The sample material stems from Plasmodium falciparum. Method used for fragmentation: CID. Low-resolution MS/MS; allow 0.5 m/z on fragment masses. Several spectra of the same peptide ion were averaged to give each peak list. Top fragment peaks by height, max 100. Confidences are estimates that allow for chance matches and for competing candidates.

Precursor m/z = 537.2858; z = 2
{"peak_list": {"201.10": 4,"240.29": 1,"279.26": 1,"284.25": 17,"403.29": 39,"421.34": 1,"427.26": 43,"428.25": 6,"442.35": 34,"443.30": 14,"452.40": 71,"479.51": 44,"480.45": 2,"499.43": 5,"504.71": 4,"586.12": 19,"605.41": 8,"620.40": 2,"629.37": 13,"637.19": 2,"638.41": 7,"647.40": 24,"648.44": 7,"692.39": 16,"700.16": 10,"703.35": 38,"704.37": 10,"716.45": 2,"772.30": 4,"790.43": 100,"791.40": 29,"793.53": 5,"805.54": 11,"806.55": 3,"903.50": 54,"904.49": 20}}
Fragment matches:
- 284.25: b3
- 403.29: y7-H3PO4++
- 427.26: y3
- 428.25: y3 M+1
- 442.35: y4-H3PO4
- 443.30: y4-H3PO4 M+1
- 452.40: y7++
- 605.41: y5-H3PO4
- 629.37: b6-H2O
- 647.40: b6
- 648.44: b6 M+1
- 692.39: y6-H3PO4
- 703.35: y5
- 704.37: y5 M+1
- 716.45: b7-H3PO4
- 772.30: y6-H2O
- 790.43: y6
- 791.40: y6 M+1
- 805.54: y7-H3PO4
- 806.55: y7-H3PO4 M+1
- 903.50: y7
- 904.49: y7 M+1
Best candidate: GLLSYLS(ph)LK
Confidence in the match: 0.99
Mods: phosphorylation on S7
Elemental formula: C47H81N10O16P
Share of listed intensity explained: 84%
Backbone bonds with an ion: 4 of 8
Order not fixed by the main ion series: G1-L2, Y5-L6, S7-K9